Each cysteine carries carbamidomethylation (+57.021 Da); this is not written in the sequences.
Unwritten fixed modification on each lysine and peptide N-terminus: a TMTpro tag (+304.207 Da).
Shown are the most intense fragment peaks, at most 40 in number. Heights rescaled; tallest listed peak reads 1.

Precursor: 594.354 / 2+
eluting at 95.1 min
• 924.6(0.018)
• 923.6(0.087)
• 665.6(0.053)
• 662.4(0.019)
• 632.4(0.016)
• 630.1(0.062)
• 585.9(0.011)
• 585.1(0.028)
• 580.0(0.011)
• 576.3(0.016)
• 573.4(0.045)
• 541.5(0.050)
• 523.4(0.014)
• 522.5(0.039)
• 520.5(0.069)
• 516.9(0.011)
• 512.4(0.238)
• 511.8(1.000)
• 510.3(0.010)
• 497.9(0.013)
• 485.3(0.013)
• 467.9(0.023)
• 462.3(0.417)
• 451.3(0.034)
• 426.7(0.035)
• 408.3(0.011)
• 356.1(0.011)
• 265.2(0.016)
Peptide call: YLTVAAVF
ID confidence: 0.50
Close rivals: something else (prob. 0.50)
Fragment annotation: 265.2 y2; 923.6 b6; 924.6 b6 M+1

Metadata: Sample organism: Homo sapiens. Conditions of this sample: material: retina (macular punch inferior to fovea); mixed in multiplex: post-mortem interval 12 h and 18 h, 7 donors; fraction: high pH fraction 30% acetonitrile. Digestion enzyme: trypsin. The measurements used Orbitrap Eclipse as the mass spectrometer and CID for fragmentation. Fragments were measured at unit resolution, so match them within 0.5 m/z.